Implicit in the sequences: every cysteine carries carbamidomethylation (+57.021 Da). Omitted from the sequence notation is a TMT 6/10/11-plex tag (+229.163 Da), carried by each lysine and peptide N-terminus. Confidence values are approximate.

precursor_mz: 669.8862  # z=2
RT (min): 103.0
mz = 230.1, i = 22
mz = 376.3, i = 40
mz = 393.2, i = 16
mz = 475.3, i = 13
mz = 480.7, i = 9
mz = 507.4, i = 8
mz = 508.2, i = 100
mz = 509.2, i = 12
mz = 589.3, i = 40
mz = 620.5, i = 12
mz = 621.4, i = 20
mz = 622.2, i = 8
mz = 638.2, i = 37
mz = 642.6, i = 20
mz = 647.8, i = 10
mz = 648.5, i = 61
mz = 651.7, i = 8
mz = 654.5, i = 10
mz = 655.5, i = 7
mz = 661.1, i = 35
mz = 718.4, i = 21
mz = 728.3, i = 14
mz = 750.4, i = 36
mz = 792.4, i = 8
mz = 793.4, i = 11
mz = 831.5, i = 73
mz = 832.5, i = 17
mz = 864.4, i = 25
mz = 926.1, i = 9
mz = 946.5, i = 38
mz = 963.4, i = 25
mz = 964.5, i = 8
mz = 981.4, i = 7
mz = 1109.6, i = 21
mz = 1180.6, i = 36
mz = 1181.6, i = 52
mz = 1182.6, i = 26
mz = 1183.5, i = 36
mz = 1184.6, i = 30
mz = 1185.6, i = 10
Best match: YDLENVK
ID confidence: 99%
Competing matches: nothing close
PTMs: only the fixed ones
Explained intensity: 53%
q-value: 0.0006
Source protein: Zinc finger protein castor homolog 1 (Casz1, Q9CWL2)
Position in protein: 338-344
Taxon: Mus musculus
Neutral mass: 1337.758 Da
Order not fixed by the main ion series: none
Peaks accounted for: 376.3 is y1, 475.3 is y2, 589.3 is y3, 718.4 is y4, 831.5 is y5, 946.5 is y6, 393.2 is b1, 508.2 is b2, 621.4 is b3, 750.4 is b4, 864.4 is b5, 963.4 is b6, 661.1 is parent-H2O^2+, 509.2 is b2 13C, 622.2 is b3 13C, 832.5 is y5 13C, 964.5 is b6 13C

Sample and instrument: The sample originates from Mus musculus. Enzyme used for proteolysis: trypsin. Instrument used: Orbitrap Fusion Lumos. Fragmentation used: CID. Fragments were measured at unit resolution, so match them within 0.5 m/z.